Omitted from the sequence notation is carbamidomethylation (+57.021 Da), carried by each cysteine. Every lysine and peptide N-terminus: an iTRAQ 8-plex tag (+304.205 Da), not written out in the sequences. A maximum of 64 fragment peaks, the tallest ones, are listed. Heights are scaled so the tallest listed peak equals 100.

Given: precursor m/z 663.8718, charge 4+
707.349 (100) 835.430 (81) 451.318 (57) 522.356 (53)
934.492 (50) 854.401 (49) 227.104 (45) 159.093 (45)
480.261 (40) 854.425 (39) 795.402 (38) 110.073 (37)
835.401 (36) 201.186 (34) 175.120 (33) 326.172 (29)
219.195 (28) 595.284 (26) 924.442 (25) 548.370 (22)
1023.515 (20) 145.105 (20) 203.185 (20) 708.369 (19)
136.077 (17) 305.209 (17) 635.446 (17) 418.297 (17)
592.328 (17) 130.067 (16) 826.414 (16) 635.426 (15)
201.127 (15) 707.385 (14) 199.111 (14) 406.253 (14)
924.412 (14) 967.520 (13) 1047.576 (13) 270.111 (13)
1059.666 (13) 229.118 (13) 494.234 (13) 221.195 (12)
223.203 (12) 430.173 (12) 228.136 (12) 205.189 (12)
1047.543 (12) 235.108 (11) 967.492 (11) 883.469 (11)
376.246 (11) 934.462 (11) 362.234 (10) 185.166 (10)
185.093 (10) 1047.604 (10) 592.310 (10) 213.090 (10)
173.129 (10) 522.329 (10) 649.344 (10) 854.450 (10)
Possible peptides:
* TWGADVINMTTVPEVVLAK - strong, 90%
Monoisotopic mass: 2651.4818 Da
Intensity explained: 27%
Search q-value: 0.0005
Protein match: S-methyl-5'-thioadenosine phosphorylase (MTAP, A0ABI7Y5T0)
Position in protein: 188-206
Observed mass: 2651.458 Da
Fragment ions:
- immonium W, 159.093
- int VPE, 326.172
- b_1, 406.253
- int WGAD, 430.173
- y_1, 451.318
- y_2, 522.356
- y_3, 635.446
- b_5, 835.430
- b_6, 934.492
- b_7, 1047.576
- y_7, 1059.666

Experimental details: Sample source (organism): Felis catus. Sample details: time: 7 days post-infection. The peptides come from proteins digested with trypsin. Acquisition was done on TripleTOF 5600.